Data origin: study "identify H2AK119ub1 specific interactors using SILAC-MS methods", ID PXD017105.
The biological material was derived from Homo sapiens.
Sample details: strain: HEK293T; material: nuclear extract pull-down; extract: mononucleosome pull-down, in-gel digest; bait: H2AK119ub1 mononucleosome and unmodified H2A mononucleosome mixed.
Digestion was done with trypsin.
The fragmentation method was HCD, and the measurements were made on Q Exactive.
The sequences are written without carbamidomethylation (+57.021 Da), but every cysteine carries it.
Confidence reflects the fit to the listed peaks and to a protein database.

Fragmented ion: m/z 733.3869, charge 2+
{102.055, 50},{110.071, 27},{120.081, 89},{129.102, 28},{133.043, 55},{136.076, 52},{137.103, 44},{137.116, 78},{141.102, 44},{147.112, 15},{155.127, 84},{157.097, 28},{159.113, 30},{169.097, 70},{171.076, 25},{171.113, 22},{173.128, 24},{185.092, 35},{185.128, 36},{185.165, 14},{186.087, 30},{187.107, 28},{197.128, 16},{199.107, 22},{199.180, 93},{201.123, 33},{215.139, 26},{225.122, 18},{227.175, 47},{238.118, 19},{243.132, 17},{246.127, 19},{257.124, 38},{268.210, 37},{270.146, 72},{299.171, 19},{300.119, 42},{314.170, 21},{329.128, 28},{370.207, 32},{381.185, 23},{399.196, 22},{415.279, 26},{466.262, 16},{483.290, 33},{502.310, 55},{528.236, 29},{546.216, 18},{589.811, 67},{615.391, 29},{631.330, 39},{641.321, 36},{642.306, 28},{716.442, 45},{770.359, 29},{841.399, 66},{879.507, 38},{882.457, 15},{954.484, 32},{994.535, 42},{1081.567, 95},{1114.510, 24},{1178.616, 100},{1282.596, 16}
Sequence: VSTPSDYTLSFLK[Label:13C(6)15N(2)], confident
Chemical formula: C61[13C]6H104N12[15N]2O22 | Matched intensity: 55% | Backbone bonds with an ion: 11 of 12 | Source protein: Menin (MEN1, O00255) | Taxon: Homo sapiens | Precursor neutral mass: 1464.759 Da
Assignments: 120.081 = immonium F | 136.076 = immonium Y | 137.116 = y1-H2O | 155.127 = y1 | 157.097 = internal PS-CO | 159.113 = a2 | 169.097 = b2-H2O | 171.113 = internal TP-CO | 173.128 = internal LS-CO | 185.092 = internal PS | 187.107 = b2 | 197.128 = internal TL-H2O | 199.107 = internal TP | 201.123 = internal LS | 215.139 = internal TL | 268.210 = y2 | 270.146 = b3-H2O | 300.119 = internal PSD | 415.279 = y3 | 502.310 = y4 | 589.811 = y10++ | 615.391 = y5 | 631.330 = y11-H2O++ | 716.442 = y6 | 879.507 = y7 | 994.535 = y8 | 1081.567 = y9 | 1178.616 = y10